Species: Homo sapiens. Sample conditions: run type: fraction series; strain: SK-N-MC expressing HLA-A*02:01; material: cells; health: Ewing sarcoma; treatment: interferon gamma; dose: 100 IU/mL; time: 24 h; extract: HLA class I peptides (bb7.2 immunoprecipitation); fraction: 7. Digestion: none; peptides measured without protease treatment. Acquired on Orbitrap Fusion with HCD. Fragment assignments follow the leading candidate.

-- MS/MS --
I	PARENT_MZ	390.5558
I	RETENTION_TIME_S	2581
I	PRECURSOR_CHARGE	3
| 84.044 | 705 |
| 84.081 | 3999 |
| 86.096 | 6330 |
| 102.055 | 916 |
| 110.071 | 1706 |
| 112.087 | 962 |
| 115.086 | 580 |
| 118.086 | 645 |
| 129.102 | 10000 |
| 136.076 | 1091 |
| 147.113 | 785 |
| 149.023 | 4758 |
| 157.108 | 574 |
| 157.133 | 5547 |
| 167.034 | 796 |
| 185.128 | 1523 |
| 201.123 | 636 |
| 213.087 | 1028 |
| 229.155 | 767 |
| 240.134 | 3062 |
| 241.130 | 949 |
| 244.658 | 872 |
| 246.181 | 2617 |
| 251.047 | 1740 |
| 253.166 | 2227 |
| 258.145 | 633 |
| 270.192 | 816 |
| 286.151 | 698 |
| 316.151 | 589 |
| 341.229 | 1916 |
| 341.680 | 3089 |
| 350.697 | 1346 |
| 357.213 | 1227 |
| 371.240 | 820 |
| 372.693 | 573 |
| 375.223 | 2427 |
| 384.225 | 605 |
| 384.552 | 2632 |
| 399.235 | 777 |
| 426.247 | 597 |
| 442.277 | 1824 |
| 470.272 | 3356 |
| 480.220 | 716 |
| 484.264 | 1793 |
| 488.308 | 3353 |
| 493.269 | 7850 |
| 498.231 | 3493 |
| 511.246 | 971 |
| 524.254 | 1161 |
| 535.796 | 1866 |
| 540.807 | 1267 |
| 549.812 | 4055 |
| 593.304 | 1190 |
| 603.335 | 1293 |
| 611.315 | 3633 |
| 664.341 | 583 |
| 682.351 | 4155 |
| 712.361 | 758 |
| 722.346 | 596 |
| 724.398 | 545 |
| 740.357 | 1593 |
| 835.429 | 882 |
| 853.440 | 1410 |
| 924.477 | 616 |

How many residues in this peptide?
A total of 10 residues.

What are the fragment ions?
y1+ +V at 118.086, y2+ +K at 246.181, y3+ +E at 375.223, y4+ +L at 488.308, y4++ at 244.658, y5+ +D at 603.335, y6++ +P at 350.697, y8++ +RE at 493.269, y9++ +L at 549.812, b2+ +AL at 185.128, b3+ +R at 341.229, b4+ +E at 470.272, b6+ +PD at 682.351, b6++ at 341.680, b8+ +LE at 924.477, y2-NH3+ at 229.155, y3-H2O+ at 357.213, y8-H2O++ at 484.264, y9-H2O++ at 540.807, b6-H2O+ at 664.341, a2+ at 157.133, a4+ at 442.277, precursor-H2O+++ at 384.552, int PD at 213.087, int EK-H2O at 240.134, int EK at 258.145, int LR at 270.192, int RE at 286.151, int LRE at 399.235, int REPD at 498.231, imm(E-H2O) at 84.044, imm(K-NH3) at 84.081, imm(L/I) at 86.096, imm(E) at 102.055, imm(R-NH3) at 112.087

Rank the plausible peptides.
ALREPDLEKV, 99%

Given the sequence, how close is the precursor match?
The calculated value is m/z 390.5557, and the resulting error is +0.3 ppm.

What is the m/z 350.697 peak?
The m/z 350.697 peak is y6++, meaning the last 6 residues (PDLEKV), charge 2+.